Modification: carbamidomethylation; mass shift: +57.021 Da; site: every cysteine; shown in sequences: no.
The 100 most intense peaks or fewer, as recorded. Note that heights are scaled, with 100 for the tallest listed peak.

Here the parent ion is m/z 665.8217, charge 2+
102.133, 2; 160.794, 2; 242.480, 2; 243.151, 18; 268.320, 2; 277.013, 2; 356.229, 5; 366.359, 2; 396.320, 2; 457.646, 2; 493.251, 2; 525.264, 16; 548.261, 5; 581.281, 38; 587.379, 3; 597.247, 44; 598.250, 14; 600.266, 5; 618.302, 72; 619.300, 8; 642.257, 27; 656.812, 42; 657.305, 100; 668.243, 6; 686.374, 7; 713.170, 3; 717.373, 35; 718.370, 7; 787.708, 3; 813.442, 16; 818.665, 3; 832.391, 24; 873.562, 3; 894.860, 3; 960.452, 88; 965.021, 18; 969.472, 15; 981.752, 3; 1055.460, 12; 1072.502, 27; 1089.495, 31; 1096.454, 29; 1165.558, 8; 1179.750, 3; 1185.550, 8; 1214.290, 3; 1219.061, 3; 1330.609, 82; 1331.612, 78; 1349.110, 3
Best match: QLEQDVAAEEAK
How sure: fairly confident
Modified residues: none
Chemical formula: C55H91N15O23
Calculated mass: 1329.6412 Da
Precursor mass error: -9.3 ppm
From protein: CBF1-interacting co-repressor CIR N-terminal domain-containing protein (PDIGIT_LOCUS518, A0A9W4XD94)
Position in protein: 329-340
Observed mass: 1329.629 Da
Ions assigned: {"597.247": "b5-NH3", "598.250": "b5-NH3 M+1", "618.302": "y6", "619.300": "y6 M+1", "656.812": "prec-H2O²⁺", "657.305": "prec-NH3²⁺", "717.373": "y7", "718.370": "y7 M+1", "832.391": "y8", "960.452": "y9", "1089.495": "y10", "1096.454": "b10-NH3", "1185.550": "y11-NH3"}

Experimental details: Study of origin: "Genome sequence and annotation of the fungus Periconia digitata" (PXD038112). Material from Periconia digitata was analysed. Proteins were subjected to digestion with trypsin. The data come from timsTOF Pro.